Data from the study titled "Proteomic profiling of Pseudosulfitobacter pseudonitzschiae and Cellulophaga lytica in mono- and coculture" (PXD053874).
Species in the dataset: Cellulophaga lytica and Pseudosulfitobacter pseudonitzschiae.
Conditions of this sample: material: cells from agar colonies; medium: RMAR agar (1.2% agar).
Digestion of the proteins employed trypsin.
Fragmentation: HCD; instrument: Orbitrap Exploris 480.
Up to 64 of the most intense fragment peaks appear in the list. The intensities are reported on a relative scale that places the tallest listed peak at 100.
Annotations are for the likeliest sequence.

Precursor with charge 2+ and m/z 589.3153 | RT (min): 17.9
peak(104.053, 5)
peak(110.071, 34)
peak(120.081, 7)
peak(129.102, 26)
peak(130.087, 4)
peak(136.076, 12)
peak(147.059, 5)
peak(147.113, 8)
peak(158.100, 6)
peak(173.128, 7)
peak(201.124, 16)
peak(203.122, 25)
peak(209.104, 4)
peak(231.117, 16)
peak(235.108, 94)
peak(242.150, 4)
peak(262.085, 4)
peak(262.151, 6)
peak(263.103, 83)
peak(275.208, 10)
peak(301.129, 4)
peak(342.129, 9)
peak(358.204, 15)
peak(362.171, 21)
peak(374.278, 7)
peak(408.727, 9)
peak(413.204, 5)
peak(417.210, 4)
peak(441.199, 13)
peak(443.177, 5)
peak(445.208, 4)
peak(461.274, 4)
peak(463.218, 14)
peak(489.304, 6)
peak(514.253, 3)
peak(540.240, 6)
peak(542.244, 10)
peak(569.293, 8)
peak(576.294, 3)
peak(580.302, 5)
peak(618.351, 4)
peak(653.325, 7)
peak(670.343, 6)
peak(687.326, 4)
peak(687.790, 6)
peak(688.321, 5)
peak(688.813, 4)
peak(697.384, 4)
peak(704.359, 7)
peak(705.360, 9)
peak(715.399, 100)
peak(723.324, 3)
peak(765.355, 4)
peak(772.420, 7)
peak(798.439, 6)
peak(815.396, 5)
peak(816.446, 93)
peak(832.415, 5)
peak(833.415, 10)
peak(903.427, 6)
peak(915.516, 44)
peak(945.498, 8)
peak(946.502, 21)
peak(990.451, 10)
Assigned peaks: 147.113: y1 +K, 275.208: y2 +K, 374.278: y3 +V, 489.304: y4 +D, 618.351: y5 +E, 715.399: y6 +P, 358.204: y6++, 816.446: y7 +T, 408.727: y7++, 915.516: y8 +V, 263.103: b2 +DF, 362.171: b3 +V, 463.218: b4 +T, 129.102: y1-H2O, 130.087: y1-NH3, 697.384: y6-H2O, 798.439: y7-H2O, 445.208: b4-H2O, 235.108: a2, 580.302: precursor-H2O++, 173.128: internal-VT-CO, 201.124: internal-VT, 342.129: internal-PED, 441.199: internal-PEDV, 443.177: internal-TPED, 569.293: internal-PEDVK, 120.081: imm(F)
Leading candidate: DFVTPEDVKK
Certainty: highly likely, 90%
Modifications: none
Calculated monoisotopic mass: 1176.6027 Da
Precursor error: +11.4 ppm
Explained intensity: 68%
Cleavages seen: 8 of 9
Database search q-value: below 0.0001
Protein match: ATPase associated with various cellular activities AAA_3 (Celly_0211, F0RGM1)
Residues: 281-290
Another precursor seems to contribute: MVLQQDSNIK (2+, m/z 588.31): 231.117: b2, 461.274: y4, 704.359: y6, 832.415: y7, 945.498: y8